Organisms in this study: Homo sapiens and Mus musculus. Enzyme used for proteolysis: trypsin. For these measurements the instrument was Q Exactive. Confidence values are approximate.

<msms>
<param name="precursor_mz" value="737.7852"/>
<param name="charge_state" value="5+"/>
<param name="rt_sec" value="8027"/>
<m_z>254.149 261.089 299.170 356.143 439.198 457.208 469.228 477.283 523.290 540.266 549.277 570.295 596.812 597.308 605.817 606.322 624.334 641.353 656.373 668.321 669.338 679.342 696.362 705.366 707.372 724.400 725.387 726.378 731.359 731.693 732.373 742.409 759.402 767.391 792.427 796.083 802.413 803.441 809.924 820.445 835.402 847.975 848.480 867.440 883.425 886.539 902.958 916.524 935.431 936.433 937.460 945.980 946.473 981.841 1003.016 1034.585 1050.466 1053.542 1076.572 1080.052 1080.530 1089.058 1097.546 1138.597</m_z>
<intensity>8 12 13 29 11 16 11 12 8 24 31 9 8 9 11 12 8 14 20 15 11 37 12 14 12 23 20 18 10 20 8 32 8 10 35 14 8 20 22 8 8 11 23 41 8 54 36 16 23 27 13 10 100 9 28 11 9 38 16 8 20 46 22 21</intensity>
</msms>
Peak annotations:
299.170  internal AQV
356.143  internal PEE
469.228  internal PEEI
477.283  y4
523.290  b5-NH3
540.266  b10-H2O^2+
549.277  b10^2+
596.812  b11-H2O^2+
597.308  b11-NH3^2+
605.817  b11^2+
606.322  b11^2+ isotope
624.334  b6-NH3
641.353  b6
668.321  internal PEEIAQ
679.342  y6
696.362  b13-H2O^2+
705.366  b13^2+
724.400  b7-H2O
725.387  b7-NH3
726.378  y21^3+
742.409  b7
759.402  y22^3+
792.427  y7
809.924  y15^2+
867.440  y16^2+
902.958  y17^2+
937.460  y18-H2O^2+
946.473  y18^2+
981.841  y28^3+
1003.016  y19^2+
1053.542  y20^2+
1076.572  y10
1080.052  y21-H2O^2+
1080.530  b10-NH3
1089.058  y21^2+
1097.546  b10
1138.597  y22^2+
Putative IDs:
- QSKPVTTPEEIAQVATISAN[Deamidated]GDKEIGNIISDAMKK, probability 0.90
Modified residues: deamidation on N20 | Mass error: -0.9 ppm | Explained intensity: 68% | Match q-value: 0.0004 | From protein: 60 kDa heat shock protein, mitochondrial (HSPD1, P10809) | Order not fixed by the main ion series: Q1-T6, P8-E10, A12-Q13, G21-I25, G26-I28, S30-D31, A32-K35